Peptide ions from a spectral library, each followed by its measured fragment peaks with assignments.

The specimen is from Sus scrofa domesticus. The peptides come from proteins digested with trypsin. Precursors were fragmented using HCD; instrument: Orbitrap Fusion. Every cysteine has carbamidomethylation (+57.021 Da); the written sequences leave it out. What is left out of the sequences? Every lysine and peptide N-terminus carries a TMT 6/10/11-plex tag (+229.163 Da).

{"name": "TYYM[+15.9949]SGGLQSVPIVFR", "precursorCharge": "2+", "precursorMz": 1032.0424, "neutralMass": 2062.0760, "ions": [[1343.750, 8, "y13-CH4SO+ M+1"], [1342.749, 6, "y13-CH4SO+"], [1259.710, 9, "y12+"], [1172.675, 10, "y11+"], [1054.540, 7, "b8-CH4SO+"], [1000.044, 100, "parent-CH4SO++"], [991.037, 6], [941.452, 8, "b7-CH4SO+"], [855.482, 8], [854.979, 6], [823.424, 6], [817.490, 8, "y7+"], [740.381, 6, "b4-CH4SO+"], [730.459, 7, "y6+"], [657.345, 16, "b3+"], [631.392, 24, "y5+"], [629.349, 33, "a3+"], [614.364, 6, "y5-NH3+"], [494.281, 23, "b2+"], [466.286, 18, "a2+"], [376.276, 23], [331.218, 31, "b1+"], [310.212, 6, "int. VPI"], [305.161, 6, "y2-NH3+"], [303.222, 13, "a1+"], [287.191, 7], [248.180, 34], [230.170, 87, "intact tag"], [211.144, 8], [188.159, 7], [183.149, 7], [176.159, 6], [175.156, 6], [175.119, 21, "y1+"], [173.497, 23], [173.487, 9], [173.149, 7], [138.055, 8], [136.075, 9, "Y immonium"], [120.081, 11, "F immonium"]]}
Estimated confidence: secure

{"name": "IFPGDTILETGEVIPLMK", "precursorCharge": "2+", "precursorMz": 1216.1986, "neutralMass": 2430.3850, "ions": [[1502.788, 3, "b12+"], [1115.665, 5, "y8+"], [1086.637, 8, "b8+"], [1058.644, 4, "y7+"], [1013.477, 4], [973.554, 14, "b7+"], [945.561, 3, "a7+"], [929.605, 4, "y6+"], [860.470, 12, "b6+"], [830.536, 13, "y5+"], [759.423, 29, "b5+"], [726.364, 3], [717.452, 100, "y4+"], [716.449, 3], [644.396, 3, "b4+"], [620.399, 3, "y3+"], [597.323, 3, "int. PGDTIL"], [507.316, 20, "y2+"], [490.322, 45, "b2+"], [487.281, 3], [484.239, 4, "int. PGDTI"], [466.228, 3], [462.327, 11, "a2+"], [456.245, 3], [446.333, 3], [376.275, 27, "y1+"], [371.156, 5, "int. PGDT"], [353.146, 4], [343.254, 49, "b1+"], [342.270, 4], [315.259, 27, "a1+"], [288.119, 3, "int. ETG"], [270.108, 6, "int. PGD"], [230.170, 58, "intact tag"], [211.144, 3, "int. IP"], [188.159, 3], [183.149, 3, "int. IP-CO"], [173.491, 9], [173.149, 3], [138.055, 3]]}
Estimated confidence: secure

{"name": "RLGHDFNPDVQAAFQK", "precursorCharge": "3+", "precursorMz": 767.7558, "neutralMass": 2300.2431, "ions": [[1281.651, 8, "b9+"], [1069.571, 13, "b7+"], [1020.601, 8, "y7+"], [921.533, 15, "y6+"], [904.508, 10, "y6-NH3+"], [808.460, 19, "b5+"], [793.475, 31, "y5+"], [791.422, 8, "b12++ M+2"], [790.914, 7, "b12++ M+1"], [790.412, 7, "b12++"], [754.893, 23, "b11++"], [736.920, 27], [736.410, 10], [722.438, 35, "y4+"], [704.410, 13], [691.366, 12, "b10++ M+1"], [690.865, 11, "b10++"], [651.401, 38, "y3+"], [641.330, 100, "b9++"], [632.818, 11, "b9-NH3++"], [583.817, 9, "b8++"], [535.290, 37, "b7++"], [526.778, 12, "b7-NH3++"], [521.293, 11], [504.334, 33, "y2+"], [487.307, 9, "y2-NH3+"], [478.268, 6, "b6++"], [444.265, 8], [404.734, 56, "b5++"], [396.221, 13, "b5-NH3++"], [376.275, 44, "y1+"], [363.181, 8], [355.734, 7], [248.180, 28], [230.170, 59, "intact tag"], [213.087, 14, "int. PD"], [175.119, 11], [149.559, 7], [120.081, 15, "F immonium"], [110.071, 9, "H immonium"]]}
Estimated confidence: secure

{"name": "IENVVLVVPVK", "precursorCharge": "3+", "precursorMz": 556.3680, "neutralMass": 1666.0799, "ions": [[996.626, 7, "b7+"], [897.559, 42, "b6+"], [784.475, 72, "b5+"], [782.496, 5], [713.475, 7], [685.407, 86, "b4+"], [671.464, 11, "y4+"], [657.412, 15, "a4+"], [642.438, 10], [586.340, 39, "b3+"], [572.396, 100, "y3+"], [563.338, 7], [543.370, 10], [525.361, 5], [489.360, 8], [475.344, 21, "y2+"], [472.296, 8, "b2+"], [464.271, 7], [442.322, 8], [412.268, 7], [397.244, 6], [376.275, 69, "y1+"], [343.254, 7, "b1+"], [343.208, 7], [329.239, 5], [286.702, 17, "y3++"], [248.181, 8], [247.128, 5], [230.170, 33, "intact tag"], [184.096, 5], [175.118, 6], [169.133, 10], [166.086, 5], [149.566, 5], [149.556, 7], [136.075, 5], [133.043, 7], [120.081, 22], [115.116, 5], [114.119, 12]]}
Estimated confidence: secure

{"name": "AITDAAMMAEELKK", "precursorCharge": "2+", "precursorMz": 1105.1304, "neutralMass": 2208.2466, "ions": [[1306.776, 10, "y7+"], [1178.599, 16], [1175.737, 14, "y6+"], [1096.126, 7, "parent-H2O++"], [1078.522, 22], [1034.515, 9, "b8+"], [1027.064, 7], [1024.526, 33], [1018.571, 8], [975.657, 8, "y4+"], [970.529, 56], [903.480, 22, "b7+"], [846.615, 18, "y3+"], [790.450, 11, "y10++"], [786.278, 21], [777.433, 13], [772.439, 30, "b6+"], [733.533, 17, "y2+"], [715.240, 7], [701.402, 26, "b5+"], [697.230, 31], [645.449, 10], [630.365, 77, "b4+"], [586.366, 19], [531.156, 17], [515.339, 20, "b3+"], [475.344, 12], [444.301, 8], [414.291, 36, "b2+"], [402.114, 15], [386.296, 11, "a2+"], [376.275, 45, "y1+"], [343.254, 14], [315.259, 15], [301.207, 60, "b1+"], [273.212, 16, "a1+"], [245.076, 12], [230.170, 100, "intact tag"], [175.119, 12], [173.494, 55]]}
Estimated confidence: secure